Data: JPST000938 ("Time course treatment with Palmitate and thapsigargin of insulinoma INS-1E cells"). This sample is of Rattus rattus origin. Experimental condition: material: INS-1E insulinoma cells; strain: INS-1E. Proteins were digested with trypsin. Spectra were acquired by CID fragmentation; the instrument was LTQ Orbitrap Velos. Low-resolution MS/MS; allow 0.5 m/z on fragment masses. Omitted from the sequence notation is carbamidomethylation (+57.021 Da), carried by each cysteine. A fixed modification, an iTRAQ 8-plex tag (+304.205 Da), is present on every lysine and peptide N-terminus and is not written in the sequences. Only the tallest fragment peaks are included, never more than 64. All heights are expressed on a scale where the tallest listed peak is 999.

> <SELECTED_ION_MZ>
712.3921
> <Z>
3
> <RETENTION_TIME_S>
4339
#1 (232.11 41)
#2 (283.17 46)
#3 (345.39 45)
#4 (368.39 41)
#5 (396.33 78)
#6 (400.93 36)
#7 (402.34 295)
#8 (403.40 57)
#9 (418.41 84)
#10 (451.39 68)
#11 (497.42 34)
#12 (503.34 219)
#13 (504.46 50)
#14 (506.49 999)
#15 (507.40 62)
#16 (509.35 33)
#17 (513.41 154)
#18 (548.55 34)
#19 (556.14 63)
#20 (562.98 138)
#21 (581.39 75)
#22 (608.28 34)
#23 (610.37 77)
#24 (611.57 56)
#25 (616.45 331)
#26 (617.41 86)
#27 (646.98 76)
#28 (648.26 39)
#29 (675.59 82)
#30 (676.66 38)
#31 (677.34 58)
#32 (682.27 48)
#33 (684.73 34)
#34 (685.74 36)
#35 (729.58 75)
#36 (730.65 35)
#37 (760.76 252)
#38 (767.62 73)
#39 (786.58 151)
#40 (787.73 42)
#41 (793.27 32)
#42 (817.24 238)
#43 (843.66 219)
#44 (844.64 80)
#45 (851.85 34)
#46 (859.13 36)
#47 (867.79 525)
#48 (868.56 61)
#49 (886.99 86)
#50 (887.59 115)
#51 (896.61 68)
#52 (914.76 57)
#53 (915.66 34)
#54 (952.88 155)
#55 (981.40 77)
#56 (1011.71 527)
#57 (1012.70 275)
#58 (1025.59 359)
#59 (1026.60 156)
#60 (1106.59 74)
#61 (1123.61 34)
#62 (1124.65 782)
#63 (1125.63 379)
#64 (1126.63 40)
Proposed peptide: LYGEEEVPAGGIITGIGR
Assignment confidence: 0.99
Modifications: only the fixed ones | Chemical formula: C88[13C]7H155N24[15N]O30 | Error: -1.5 ppm | Backbone bonds with an ion: 14 of 17 | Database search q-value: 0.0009 | Order not fixed by the main ion series: G3-E4, G17-R18
Fragment ions: y(11)++ = 506.49 | b(7) = 1124.65 | y(11) = 1011.71 | b(14)++ = 867.79 | b(7) isotope = 1125.63 | b(6) = 1025.59 | y(6) = 616.45 | y(4) = 402.34 | y(11) isotope = 1012.70 | b(12)++ = 760.76 | b(13)++ = 817.24 | y(9) = 843.66 | y(5) = 503.34 | b(6) isotope = 1026.60 | b(16)++ = 952.88 | b(6)++ = 513.41 | y(8) = 786.58 | b(7)++ = 562.98 | b(15)-H2O++ = 886.99 | y(6) isotope = 617.41 | b(1) = 418.41 | b(10)++ = 675.59 | y(9) isotope = 844.64 | a(3) = 610.37 | b(9)++ = 646.98 | b(2) = 581.39 | y(7) = 729.58 | b(4) = 767.62 | y(12)++ = 556.14 | y(4) isotope = 403.40 | y(10) = 914.76 | y(5) isotope = 504.46 | y(3) = 345.39 | y(8) isotope = 787.73 | y(7) isotope = 730.65 | y(10) isotope = 915.66